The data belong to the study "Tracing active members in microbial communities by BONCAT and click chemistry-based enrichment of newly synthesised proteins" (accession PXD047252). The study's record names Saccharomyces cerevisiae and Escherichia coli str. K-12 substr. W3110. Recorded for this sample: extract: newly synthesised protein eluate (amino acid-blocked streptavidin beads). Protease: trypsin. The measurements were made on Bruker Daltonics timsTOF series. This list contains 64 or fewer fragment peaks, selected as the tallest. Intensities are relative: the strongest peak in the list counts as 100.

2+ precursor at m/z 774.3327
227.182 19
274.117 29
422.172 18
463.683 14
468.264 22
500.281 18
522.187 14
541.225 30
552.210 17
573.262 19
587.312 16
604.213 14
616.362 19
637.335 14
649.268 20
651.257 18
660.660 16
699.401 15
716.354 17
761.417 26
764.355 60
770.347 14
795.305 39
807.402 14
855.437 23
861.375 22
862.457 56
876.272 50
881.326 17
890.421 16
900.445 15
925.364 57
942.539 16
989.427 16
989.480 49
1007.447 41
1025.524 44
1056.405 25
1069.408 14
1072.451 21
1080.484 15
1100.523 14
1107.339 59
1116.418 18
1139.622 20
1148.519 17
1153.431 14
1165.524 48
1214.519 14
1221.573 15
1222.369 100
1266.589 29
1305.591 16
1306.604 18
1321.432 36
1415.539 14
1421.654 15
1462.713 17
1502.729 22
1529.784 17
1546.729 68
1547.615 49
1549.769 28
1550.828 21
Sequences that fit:
#1 LVSWYDNETGYSN (favoured)
Observed mass: 1546.651 Da
Peaks accounted for:
422.172	y4-H2O
468.264	b4-H2O
541.225	y5
764.355	b6
861.375	b7-NH3
881.326	y8-H2O
989.427	b8-H2O
1007.447	b8
1165.524	b10